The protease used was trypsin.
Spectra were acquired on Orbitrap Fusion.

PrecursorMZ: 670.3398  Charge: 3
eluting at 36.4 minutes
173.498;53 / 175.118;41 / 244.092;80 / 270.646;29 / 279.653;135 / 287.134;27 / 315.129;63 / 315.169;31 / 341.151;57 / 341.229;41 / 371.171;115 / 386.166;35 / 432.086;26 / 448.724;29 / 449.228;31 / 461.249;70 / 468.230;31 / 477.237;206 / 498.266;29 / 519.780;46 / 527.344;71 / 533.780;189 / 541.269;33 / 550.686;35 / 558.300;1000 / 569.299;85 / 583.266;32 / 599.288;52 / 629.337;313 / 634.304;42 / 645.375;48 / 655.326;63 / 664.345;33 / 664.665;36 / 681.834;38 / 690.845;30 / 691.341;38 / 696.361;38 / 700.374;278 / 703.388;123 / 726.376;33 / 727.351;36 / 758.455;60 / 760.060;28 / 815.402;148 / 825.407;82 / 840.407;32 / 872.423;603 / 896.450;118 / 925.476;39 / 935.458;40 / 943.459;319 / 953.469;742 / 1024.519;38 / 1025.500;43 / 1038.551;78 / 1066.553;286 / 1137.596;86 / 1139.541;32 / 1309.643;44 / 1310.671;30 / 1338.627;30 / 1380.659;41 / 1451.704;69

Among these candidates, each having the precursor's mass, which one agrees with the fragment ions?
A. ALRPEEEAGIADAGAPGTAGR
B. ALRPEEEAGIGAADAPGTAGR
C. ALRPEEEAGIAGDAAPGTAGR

Best fit: C
How many b and y ions match? 22 for A, 20 for B and 26 for C.

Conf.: 0.99
Annotated peaks: y1 = 175.118 | int AGD = 244.092 | y6-H2O^2 = 270.646 | y6^2 = 279.653 | int GTAG = 287.134 | int AGDA = 315.129 | y7^2 = 315.169 | b3 = 341.229 | b8^2 = 448.724 | b8^2 13C = 449.228 | y5 = 461.249 | b9-H2O^2 = 468.230 | b9^2 = 477.237 | y12-H2O^2 = 519.780 | b10^2 = 533.780 | y6-NH3 = 541.269 | y6 = 558.300 | b11^2 = 569.299 | y7 = 629.337 | b13^2 = 655.326 | prec-H2O^3 = 664.345 | prec-NH3^3 = 664.665 | b14-H2O^2 = 681.834 | b14^2 = 690.845 | b14^2 13C = 691.341 | b6 = 696.361 | y8 = 700.374 | y9 = 815.402 | b7 = 825.407 | y10 = 872.423 | b8 = 896.450 | a9 = 925.476 | b9-H2O = 935.458 | y11 = 943.459 | b9 = 953.469 | a10 = 1038.551 | b10 = 1066.553 | b11 = 1137.596 | b13 = 1309.643 | b14 = 1380.659 | b15 = 1451.704